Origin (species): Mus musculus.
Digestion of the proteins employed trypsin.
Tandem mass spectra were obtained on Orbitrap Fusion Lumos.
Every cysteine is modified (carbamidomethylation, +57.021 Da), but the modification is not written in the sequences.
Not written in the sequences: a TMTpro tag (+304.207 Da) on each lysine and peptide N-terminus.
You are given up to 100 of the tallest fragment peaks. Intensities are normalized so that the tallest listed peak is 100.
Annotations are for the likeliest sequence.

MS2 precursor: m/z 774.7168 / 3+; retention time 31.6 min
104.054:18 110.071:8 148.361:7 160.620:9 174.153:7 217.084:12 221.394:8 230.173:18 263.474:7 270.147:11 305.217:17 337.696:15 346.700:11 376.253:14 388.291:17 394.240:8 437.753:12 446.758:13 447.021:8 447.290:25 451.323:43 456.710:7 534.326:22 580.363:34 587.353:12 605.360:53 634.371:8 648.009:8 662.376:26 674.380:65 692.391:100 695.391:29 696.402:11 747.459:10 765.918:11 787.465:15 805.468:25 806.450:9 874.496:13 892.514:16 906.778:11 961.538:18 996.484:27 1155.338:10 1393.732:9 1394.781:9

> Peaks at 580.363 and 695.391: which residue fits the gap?
gap=115.028; residue=aspartate (D); residue mass=115.027

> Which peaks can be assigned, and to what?
104.054: Imm-M | 217.084: internal SE | 305.217: whole tag | 376.253: b(1) | 447.290: b(2) | 451.323: y(1) | 534.326: b(3) | 580.363: y(2) | 587.353: b(4)-H2O | 605.360: b(4) | 674.380: b(5)-H2O | 692.391: b(5) | 695.391: y(3) | 787.465: b(6)-H2O | 805.468: b(6) | 874.496: b(7)-H2O | 892.514: b(7) | 961.538: b(8)-H2O | 996.484: y(6)

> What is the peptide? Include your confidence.
AASASISSMSEGDEDEK (0.99)

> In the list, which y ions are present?
y1, y2, y3 and y6.

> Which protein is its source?
Choline-phosphate cytidylyltransferase B (Pcyt1b, Q811Q9), residues 353 to 369.

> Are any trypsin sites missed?
Missed cleavages: none.

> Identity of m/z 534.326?
m/z 534.326 is b(3): the first 3 residues (AAS), charge 1+.